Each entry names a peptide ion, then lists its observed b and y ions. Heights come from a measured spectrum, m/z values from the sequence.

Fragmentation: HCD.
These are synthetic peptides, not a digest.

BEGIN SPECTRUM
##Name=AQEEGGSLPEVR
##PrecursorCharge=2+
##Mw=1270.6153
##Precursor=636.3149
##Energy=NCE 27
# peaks
175.119 : 0.05 y1
200.103 : 0.68 b2
274.187 : 0.11 y2
329.146 : 0.23 b3
403.230 : 0.02 y3
458.188 : 0.08 b4
500.283 : 0.59 y4
515.210 : 0.02 b5
536.767 : 0.04 y10^2
572.231 : 0.02 b6
600.796 : 0.04 y11^2
613.367 : 0.16 y5
659.263 : 0.02 b7
700.399 : 0.14 y6
757.420 : 0.21 y7
772.347 : 0.03 b8
814.442 : 0.81 y8
943.484 : 0.59 y9
1072.527 : 1.00 y10
END SPECTRUM

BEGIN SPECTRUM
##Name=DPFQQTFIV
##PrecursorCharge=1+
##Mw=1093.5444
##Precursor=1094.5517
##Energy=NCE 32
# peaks
213.087 : 0.30 b2
231.170 : 0.05 y2
360.155 : 0.51 b3
488.214 : 1.00 b4
616.273 : 0.51 b5
717.320 : 0.42 b6
864.389 : 0.35 b7
977.473 : 0.09 b8
END SPECTRUM

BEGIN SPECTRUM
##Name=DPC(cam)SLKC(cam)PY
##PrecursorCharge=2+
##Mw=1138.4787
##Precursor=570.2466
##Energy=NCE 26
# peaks
182.081 : 0.02 y1
213.087 : 0.11 b2
279.134 : 1.00 y2
373.118 : 0.23 b3
431.183 : 0.09 b7^2
439.165 : 0.27 y3
460.150 : 0.11 b4
464.207 : 0.16 y7^2
479.710 : 0.13 b8^2
512.733 : 0.43 y8^2
567.260 : 0.21 y4
573.234 : 0.10 b5
680.344 : 0.12 y5
701.329 : 0.09 b6
767.376 : 0.24 y6
861.359 : 0.43 b7
927.406 : 0.17 y7
END SPECTRUM

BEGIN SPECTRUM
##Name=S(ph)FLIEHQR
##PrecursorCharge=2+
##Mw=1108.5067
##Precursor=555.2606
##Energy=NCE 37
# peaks
175.119 : 0.39 y1
303.178 : 0.22 y2
315.074 : 0.09 b2
341.685 : 0.08 y5^2
398.227 : 0.07 y6^2
428.158 : 0.11 b3
440.236 : 0.39 y3
569.279 : 0.57 y4
682.363 : 1.00 y5
795.447 : 0.29 y6
END SPECTRUM